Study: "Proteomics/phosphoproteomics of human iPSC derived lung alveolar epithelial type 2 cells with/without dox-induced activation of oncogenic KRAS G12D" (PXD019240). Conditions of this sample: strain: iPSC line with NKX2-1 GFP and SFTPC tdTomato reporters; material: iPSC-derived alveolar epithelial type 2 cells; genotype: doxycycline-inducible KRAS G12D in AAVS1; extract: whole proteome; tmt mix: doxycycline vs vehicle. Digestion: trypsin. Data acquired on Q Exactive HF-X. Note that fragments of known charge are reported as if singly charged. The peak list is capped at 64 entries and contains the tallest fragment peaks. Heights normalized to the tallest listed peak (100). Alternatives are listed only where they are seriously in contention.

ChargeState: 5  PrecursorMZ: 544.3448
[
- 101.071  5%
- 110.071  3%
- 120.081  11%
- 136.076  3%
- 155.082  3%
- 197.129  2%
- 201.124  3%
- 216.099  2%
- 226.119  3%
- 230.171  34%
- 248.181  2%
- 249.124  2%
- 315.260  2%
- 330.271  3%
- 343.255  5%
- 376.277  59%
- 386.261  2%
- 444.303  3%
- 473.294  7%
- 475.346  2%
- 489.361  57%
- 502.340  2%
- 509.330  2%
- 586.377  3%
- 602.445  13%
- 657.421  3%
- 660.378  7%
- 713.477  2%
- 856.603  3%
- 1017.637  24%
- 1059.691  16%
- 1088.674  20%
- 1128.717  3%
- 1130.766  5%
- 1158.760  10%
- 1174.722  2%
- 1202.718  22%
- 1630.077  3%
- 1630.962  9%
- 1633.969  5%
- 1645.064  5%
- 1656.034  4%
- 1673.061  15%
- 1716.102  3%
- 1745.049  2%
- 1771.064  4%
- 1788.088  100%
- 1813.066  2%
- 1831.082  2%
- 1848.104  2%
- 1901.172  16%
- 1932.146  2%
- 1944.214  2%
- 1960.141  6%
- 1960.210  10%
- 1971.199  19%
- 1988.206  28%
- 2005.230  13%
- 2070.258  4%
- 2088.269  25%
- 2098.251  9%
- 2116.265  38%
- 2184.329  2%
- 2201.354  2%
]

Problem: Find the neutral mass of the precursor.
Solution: The neutral mass is 2716.688 Da, from (m/z − 1.00728) × 5.

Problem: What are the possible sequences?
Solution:
- [TMT6plex]-LTTDK[TMT6plex]ANIK[TMT6plex]DLSQILK[TMT6plex], probability 99%

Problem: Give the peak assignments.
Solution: b10 = 1788.09; y1 = 376.28; y2 = 489.36; b13 = 2116.27; tag ion = 230.17; b12 = 1988.21; a13 = 2088.27; b5 = 1017.64; b7 = 1202.72; b6 = 1088.67; b11 = 1901.17; b9 = 1673.06; y3 = 602.45; a12 = 1960.21; b13-H2O = 2098.25; b4 = 660.38; internal DK[TMT6plex] = 473.29; immonium Q = 101.07; b1 = 343.26; a9 = 1645.06; b10-NH3 = 1771.06; b9-NH3 = 1656.03; internal LS = 201.12; b2 = 444.30; internal IK[TMT6plex]D = 586.38; a1 = 315.26; internal SQ = 216.10; y4-NH3 = 713.48; a7 = 1174.72

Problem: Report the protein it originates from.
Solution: Syntaxin-binding protein 2 (STXBP2, Q15833), residues 316 to 331.

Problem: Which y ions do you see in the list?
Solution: y1, y2 and y3.